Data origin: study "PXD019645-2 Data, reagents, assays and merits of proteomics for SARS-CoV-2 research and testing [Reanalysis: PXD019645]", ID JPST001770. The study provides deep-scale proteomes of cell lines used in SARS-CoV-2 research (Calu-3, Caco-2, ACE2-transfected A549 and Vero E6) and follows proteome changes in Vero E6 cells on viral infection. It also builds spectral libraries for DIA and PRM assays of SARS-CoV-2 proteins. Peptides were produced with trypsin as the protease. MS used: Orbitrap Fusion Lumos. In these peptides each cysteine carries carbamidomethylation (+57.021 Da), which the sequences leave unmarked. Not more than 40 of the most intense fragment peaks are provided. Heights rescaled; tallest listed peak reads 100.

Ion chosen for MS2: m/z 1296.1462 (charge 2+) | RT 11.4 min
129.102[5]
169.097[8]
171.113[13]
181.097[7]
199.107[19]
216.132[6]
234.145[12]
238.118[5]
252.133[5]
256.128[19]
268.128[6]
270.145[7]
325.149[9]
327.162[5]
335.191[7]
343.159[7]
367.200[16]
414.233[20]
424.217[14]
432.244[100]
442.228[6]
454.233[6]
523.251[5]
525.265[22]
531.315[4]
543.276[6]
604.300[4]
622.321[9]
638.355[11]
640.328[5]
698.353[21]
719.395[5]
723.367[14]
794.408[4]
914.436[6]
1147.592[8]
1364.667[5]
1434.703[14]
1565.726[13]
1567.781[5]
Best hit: TAPTPASSVTIMATDTAQQSTVPTSK (0.85)
PTMs: none
Formula: C108H183N29O42S
Precursor error: -0.7 ppm
Share of listed intensity explained: 66%
Bond coverage: 8 of 25
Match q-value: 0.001
Precursor neutral mass: 2590.278 Da
Identified fragments:
* 129.102 = y1-H2O
* 169.097 = internal AP
* 171.113 = internal PT-CO
* 181.097 = internal PT-H2O
* 199.107 = internal PT
* 216.132 = y2-H2O
* 234.145 = y2
* 238.118 = internal PAS-H2O
* 252.133 = b3-H2O
* 256.128 = internal PAS
* 270.145 = b3
* 335.191 = y3
* 343.159 = internal PASS
* 367.200 = internal APTP
* 414.233 = y4-H2O
* 432.244 = y4
* 442.228 = internal PASSV
* 531.315 = y5
* 543.276 = internal PASSVT
* 719.395 = y7
* 794.408 = b9-H2O
* 1147.592 = y11
* 1434.703 = y14